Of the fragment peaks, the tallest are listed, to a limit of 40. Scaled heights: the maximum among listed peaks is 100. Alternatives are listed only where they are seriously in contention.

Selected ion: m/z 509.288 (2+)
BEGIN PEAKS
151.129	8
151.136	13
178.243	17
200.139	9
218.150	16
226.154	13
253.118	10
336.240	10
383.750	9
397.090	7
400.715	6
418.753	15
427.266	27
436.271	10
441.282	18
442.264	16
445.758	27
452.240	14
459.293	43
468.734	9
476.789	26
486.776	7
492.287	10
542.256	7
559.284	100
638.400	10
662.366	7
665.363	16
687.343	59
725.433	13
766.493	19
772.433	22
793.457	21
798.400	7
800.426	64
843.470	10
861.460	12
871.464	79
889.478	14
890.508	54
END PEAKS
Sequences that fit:
1. RLSSDQIAK: 98%
PTMs: none | Elemental formula: C42H76N14O15 | Theoretical neutral mass: 1016.5615 Da | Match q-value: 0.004 | Source protein: Phosphatidate phosphatase LPIN2 (LPIN2, Q92539) | Species: Homo sapiens | Neutral mass: 1016.561 Da | Stretches of unproven order: L2-D5
Identified fragments: 218.150 = y2 | 459.293 = y4 | 861.460 = y8 | 559.284 = b5 | 687.343 = b6 | 800.426 = b7 | 400.715 = b7^2+ | 871.464 = b8 | 200.139 = y2-H2O | 441.282 = y4-H2O | 442.264 = y4-NH3 | 542.256 = b5-NH3 | 772.433 = a7 | 843.470 = a8

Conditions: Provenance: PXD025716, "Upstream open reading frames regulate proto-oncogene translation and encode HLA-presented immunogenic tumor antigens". Source organism: Homo sapiens. Recorded for this sample: material: CD34-enriched hematopoietic progenitor cells from mobilized blood; clinical group: benign (no hematological malignancy); extract: HLA class I peptides (W6/32 immunoaffinity); method: nano-LC-MS/MS, Orbitrap Fusion Lumos, CID, positive. Take into account that no protease digestion was applied to these peptides. Fragmentation type: CID.